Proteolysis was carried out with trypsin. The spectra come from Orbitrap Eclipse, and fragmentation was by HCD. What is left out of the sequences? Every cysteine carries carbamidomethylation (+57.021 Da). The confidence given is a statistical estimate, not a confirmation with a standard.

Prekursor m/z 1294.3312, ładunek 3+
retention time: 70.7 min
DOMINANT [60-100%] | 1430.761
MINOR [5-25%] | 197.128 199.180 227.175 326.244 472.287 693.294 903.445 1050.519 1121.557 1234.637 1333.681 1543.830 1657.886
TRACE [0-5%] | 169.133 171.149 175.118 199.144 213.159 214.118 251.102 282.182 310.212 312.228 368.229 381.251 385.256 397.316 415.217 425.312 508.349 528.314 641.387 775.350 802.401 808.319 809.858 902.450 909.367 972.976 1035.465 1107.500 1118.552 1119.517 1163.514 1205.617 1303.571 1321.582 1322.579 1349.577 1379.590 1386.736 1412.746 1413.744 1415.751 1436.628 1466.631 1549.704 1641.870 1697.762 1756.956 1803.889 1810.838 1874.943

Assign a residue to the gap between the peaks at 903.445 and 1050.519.
A gap of 147.074 fits phenylalanine (F), residue mass 147.068.

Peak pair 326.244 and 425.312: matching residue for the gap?
A difference of 99.068 is observed; it matches valine (V), residue mass 99.068.

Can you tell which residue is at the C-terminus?
R, that is, arginine.

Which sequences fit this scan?
LLVVTDPNTDHQPIMEASYVNIPVIAFTNTDSPLR
Est. probability: 99%

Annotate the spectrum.
1430.76 is y13; 472.29 is y4; 227.18 is b2; 1121.56 is y10; 326.24 is b3; 1657.89 is y15; 1050.52 is y9; 903.45 is y8; 1234.64 is y11; 1333.68 is b12; 199.18 is a2; 197.13 is internal PV; 693.29 is internal PNTDHQ; 1756.96 is y16; 802.40 is y7; 169.13 is internal PV-CO; 310.21 is internal IPV; 641.39 is b6; 1413.74 is y13-NH3; 425.31 is b4; 385.26 is y3; 1412.75 is y13-H2O; 1803.89 is b16; 175.12 is y1; 415.22 is internal VVTD; 902.45 is b16^2; 1205.62 is b11; 312.23 is internal LVV; 368.23 is y3-NH3; 199.14 is internal VV; 397.32 is a4; 1874.94 is b17; 972.98 is b18-NH3^2; 213.16 is internal LV; 171.15 is internal VV-CO; 528.31 is internal PVIAF; 381.25 is internal PVIA; 508.35 is b5-H2O; 214.12 is internal VN; 251.10 is internal SY

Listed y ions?
y1, y3, y4, y7, y8, y9, y10, y11, y13, y15 and y16.

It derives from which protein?
Small ribosomal subunit protein uS2 (sta, P38979), residues 121 to 155 (shared; other genes: 1).

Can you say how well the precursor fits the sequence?
The expected m/z is 1294.3312, making the error 0.0 ppm.